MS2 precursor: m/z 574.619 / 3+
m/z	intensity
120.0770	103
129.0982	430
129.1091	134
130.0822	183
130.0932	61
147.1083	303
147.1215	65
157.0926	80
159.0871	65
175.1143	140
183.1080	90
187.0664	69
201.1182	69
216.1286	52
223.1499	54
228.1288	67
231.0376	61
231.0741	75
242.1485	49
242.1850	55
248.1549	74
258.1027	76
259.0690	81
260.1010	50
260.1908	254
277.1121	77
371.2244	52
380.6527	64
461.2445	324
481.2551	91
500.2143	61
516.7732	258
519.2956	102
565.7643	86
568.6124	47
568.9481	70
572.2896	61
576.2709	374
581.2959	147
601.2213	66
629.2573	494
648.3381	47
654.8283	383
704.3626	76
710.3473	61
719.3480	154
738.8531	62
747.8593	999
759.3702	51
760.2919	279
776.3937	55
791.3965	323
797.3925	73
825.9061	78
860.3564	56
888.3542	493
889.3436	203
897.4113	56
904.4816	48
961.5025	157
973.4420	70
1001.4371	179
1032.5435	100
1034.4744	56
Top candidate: AGVGEFEAGISKN[Deamidated]GQTR
Posterior probability: 0.99
PTMs: deamidation on N13 | Formula: C72H116N22O27 | Theoretical neutral mass: 1720.8380 Da | Neutral mass: 1720.835 Da
Peak assignments: int AGI (242.15); y4 (461.24); y9^2 (481.26); y10^2 (516.77); parent-H2O^3 (568.61); parent-NH3^3 (568.95); y11-H2O^2 (572.29); y5 (576.27); y11^2 (581.30); y12^2 (654.83); y6 (704.36); y13-H2O^2 (710.35); y13^2 (719.35); y14-H2O^2 (738.85); y14^2 (747.86); y7 (791.40); y15^2 (797.39); y16^2 (825.91); y8 (904.48); y9 (961.50); y10 (1032.54)

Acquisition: The sample analysed here came from Homo sapiens. Conditions of this sample: material: glioblastoma cell line cells. The experiment used HCD for fragmentation.